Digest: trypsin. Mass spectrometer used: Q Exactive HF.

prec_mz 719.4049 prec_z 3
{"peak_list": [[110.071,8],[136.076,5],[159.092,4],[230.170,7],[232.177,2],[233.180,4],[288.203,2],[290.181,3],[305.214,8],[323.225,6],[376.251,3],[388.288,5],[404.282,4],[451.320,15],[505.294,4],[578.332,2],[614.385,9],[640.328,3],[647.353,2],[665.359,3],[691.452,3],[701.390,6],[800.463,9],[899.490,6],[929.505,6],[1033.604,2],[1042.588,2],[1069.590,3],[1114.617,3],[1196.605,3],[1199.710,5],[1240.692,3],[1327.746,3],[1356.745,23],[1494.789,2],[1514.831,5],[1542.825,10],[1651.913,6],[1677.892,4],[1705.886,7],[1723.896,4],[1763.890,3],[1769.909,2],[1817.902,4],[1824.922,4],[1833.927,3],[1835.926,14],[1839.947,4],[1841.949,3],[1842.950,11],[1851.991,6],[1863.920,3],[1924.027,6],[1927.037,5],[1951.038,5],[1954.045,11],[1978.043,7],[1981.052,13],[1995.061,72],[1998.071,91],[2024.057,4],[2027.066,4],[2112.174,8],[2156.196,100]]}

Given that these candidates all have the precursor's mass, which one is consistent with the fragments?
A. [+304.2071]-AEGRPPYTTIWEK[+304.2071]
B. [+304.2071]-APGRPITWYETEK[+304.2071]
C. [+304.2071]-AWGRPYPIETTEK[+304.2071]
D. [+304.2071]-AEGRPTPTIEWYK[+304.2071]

Answer: D, [+304.2071]-AEGRPTPTIEWYK[+304.2071].

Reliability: 0.99
Annotation: 136.08 is imm. Y, 159.09 is imm. W, 305.21 is tag ion, 376.25 is b1, 451.32 is y1, 505.29 is b2, 614.39 is y2, 701.39 is b4-NH3, 800.46 is y3, 899.49 is b6-NH3, 929.51 is y4, 1042.59 is y5, 1114.62 is b8, 1240.69 is y7, 1356.75 is b10, 1514.83 is a11, 1542.83 is b11, 1651.91 is y11, 1677.89 is a12, 1705.89 is b12, 2156.20 is parent